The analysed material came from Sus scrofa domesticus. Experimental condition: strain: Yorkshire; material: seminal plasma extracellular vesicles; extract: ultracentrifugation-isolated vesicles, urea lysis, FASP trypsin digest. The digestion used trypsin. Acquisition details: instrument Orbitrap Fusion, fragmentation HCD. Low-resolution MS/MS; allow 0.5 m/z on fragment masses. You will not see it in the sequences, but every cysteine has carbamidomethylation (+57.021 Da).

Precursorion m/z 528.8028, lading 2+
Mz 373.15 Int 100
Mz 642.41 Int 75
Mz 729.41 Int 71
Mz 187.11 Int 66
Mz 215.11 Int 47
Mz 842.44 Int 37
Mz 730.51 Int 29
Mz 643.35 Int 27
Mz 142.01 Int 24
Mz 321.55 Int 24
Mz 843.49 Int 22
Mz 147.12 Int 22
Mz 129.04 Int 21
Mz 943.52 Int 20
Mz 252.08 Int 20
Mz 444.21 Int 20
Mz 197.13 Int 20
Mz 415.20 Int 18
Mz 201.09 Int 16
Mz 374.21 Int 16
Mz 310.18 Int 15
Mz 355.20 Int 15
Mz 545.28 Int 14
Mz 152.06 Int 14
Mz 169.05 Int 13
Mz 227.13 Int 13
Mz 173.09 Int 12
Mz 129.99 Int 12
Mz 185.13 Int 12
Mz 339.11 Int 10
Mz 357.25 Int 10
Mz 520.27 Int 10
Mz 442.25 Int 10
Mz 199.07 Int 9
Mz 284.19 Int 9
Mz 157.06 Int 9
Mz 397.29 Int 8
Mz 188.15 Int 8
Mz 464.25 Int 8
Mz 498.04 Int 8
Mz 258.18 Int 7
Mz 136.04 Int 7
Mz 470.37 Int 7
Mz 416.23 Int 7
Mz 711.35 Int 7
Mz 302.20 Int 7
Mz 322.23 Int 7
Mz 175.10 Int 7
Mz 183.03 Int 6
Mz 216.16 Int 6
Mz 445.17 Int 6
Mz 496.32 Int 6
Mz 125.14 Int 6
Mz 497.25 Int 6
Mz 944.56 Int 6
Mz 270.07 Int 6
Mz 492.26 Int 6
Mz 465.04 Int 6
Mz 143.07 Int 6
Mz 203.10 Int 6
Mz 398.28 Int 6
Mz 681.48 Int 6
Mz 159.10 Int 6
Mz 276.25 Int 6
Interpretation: LTISPTAPEK, 99%
Theoretical neutral mass: 1055.5863 Da
Mass error: +4.5 ppm
Bond coverage: 9 of 9
Precursor neutral mass: 1055.591 Da
Ions assigned: y1-H2O at 129.04, y1 at 147.12, a2 at 187.11, b2-H2O at 197.13, b2 at 215.11, y2-H2O at 258.18, y2 at 276.25, b3-H2O at 310.18, y3-H2O at 355.20, y3 at 373.15, y3 iso1 at 374.21, b4-H2O at 397.29, b4 at 415.20, b4 iso1 at 416.23, y4 at 444.21, y4 iso1 at 445.17, y5 at 545.28, y6 at 642.41, y6 iso1 at 643.35, y7-H2O at 711.35, y7 at 729.41, y7 iso1 at 730.51, y8 at 842.44, y8 iso1 at 843.49, y9 at 943.52, y9 iso1 at 944.56